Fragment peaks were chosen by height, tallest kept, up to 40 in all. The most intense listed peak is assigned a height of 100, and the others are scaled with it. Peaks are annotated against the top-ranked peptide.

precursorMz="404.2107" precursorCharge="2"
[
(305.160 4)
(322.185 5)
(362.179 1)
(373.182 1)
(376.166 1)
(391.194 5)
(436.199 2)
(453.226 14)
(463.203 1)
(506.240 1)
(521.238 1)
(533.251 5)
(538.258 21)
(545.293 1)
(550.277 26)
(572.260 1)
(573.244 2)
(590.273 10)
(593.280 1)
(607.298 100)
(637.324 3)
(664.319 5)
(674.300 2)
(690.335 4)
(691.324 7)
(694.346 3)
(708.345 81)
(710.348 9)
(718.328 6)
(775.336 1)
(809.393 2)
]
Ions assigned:
322.185 y2+ +FR
453.226 y3+ +M
550.277 y4+ +P
607.298 y5+ +G
708.345 y6+ +T
305.160 y2-NH3+
436.199 y3-NH3+
533.251 y4-NH3+
590.273 y5-NH3+
690.335 y6-H2O+
691.324 y6-NH3+
376.166 internal PMF
Candidates, best first:
1. VTGPMFR: 0.99
Modified residues: none
Molecular formula: C36H58N10O9S
Theoretical neutral mass: 806.4109 Da
Intensity explained: 79%
Bonds covered: 5 of 6
Precursor neutral mass: 806.407 Da

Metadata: The sample was digested using trypsin. Acquisition was done on timsTOF Pro.